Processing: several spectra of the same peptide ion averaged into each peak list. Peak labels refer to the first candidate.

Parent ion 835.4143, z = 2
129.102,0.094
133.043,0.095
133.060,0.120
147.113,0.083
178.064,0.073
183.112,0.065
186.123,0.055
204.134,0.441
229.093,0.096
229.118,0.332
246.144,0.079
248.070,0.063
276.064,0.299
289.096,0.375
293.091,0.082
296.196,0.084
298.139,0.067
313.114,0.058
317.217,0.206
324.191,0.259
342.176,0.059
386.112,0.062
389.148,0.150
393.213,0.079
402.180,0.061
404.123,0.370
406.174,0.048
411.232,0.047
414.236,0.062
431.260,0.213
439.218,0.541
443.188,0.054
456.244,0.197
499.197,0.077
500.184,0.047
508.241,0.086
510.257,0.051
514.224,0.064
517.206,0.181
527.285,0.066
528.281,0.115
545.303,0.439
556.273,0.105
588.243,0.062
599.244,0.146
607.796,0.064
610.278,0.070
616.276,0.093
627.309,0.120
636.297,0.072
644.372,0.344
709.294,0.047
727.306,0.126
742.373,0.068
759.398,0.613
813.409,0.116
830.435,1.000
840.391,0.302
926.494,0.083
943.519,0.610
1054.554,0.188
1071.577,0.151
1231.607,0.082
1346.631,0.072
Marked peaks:
- y1+ +K, 147.113
- y2+ +G, 204.134
- y3+ +L, 317.217
- y4+ +N, 431.260
- y5+ +N, 545.303
- y6+ +V, 644.372
- y7+ +D, 759.398
- y8+ +A, 830.435
- y9+ +L, 943.519
- y10+ +Q, 1071.577
- y11+ +C[Carbamidomethyl], 1231.607
- y12+ +D, 1346.631
- b3+ +Q[Gln->pyro-Glu]VI, 324.191
- b4+ +D, 439.218
- b5+ +C[Carbamidomethyl], 599.244
- b6+ +Q, 727.306
- b7+ +L, 840.391
- y1-H2O+, 129.102
- y2-H2O+, 186.123
- y4-NH3+, 414.236
- y5-NH3+, 528.281
- y7-NH3+, 742.373
- y8-NH3+, 813.409
- y9-NH3+, 926.494
- y10-NH3+, 1054.554
- y10-H2O++, 527.285
- y11-NH3++, 607.796
- b6-H2O+, 709.294
- a2+, 183.112
- a3+, 296.196
- int NN, 229.093
- int ID, 229.118
- int DC[Carbamidomethyl]-CO, 248.070
- int DC[Carbamidomethyl], 276.064
- int C[Carbamidomethyl]Q, 289.096
- int NNL, 342.176
- int IDC[Carbamidomethyl], 389.148
- int C[Carbamidomethyl]QL, 402.180
- int DC[Carbamidomethyl]Q, 404.123
- int DVNN, 443.188
- int IDC[Carbamidomethyl]Q, 517.206
- imm C(cam), 133.043
Possible sequences:
#1 Q[Gln->pyro-Glu]VIDC[Carbamidomethyl]QLADVNNLGK, 0.99
PTMs: cyclisation to pyroglutamate on Q1 and carbamidomethylation on C5
Matched intensity: 83%
Bond coverage: 12 of 14
From protein: Cytosol aminopeptidase (Lap3, Q9CPY7)
Residues: 441-455

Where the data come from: Organism: Mus musculus. For these spectra the fragmentation method was HCD.